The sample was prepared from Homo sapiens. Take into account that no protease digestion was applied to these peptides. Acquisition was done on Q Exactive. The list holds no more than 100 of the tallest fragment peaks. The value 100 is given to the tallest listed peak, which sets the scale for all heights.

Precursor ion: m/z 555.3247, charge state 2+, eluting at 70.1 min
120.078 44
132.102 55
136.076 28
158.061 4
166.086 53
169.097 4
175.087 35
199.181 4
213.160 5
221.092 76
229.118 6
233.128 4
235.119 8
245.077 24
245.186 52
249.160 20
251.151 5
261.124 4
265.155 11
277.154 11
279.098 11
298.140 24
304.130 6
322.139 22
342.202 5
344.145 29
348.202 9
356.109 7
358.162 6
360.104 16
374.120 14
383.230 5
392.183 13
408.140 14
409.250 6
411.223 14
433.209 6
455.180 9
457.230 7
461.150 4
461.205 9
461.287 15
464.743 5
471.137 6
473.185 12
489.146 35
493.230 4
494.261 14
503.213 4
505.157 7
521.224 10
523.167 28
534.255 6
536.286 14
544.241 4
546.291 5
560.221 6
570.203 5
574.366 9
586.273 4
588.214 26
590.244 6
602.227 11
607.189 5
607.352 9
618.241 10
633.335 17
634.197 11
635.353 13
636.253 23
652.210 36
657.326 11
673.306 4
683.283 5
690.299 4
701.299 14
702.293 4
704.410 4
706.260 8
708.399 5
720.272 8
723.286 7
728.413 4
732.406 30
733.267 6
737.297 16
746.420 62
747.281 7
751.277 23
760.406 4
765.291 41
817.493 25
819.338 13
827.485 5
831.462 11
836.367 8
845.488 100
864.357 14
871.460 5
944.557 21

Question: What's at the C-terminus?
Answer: F, that is, phenylalanine.

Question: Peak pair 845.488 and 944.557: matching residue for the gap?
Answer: Gap 99.069: valine (V), residue mass 99.068.

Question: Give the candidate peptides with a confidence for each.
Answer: {"IPHLLGDVVF": "99%"}

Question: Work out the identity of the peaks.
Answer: b8 at 845.488, b7 at 746.420, y1 at 166.086, a8 at 817.493, b9 at 944.557, b4 at 461.287, y2 at 265.155, b3 at 348.202, b5 at 574.366, b8-H2O at 827.485, b7-H2O at 728.413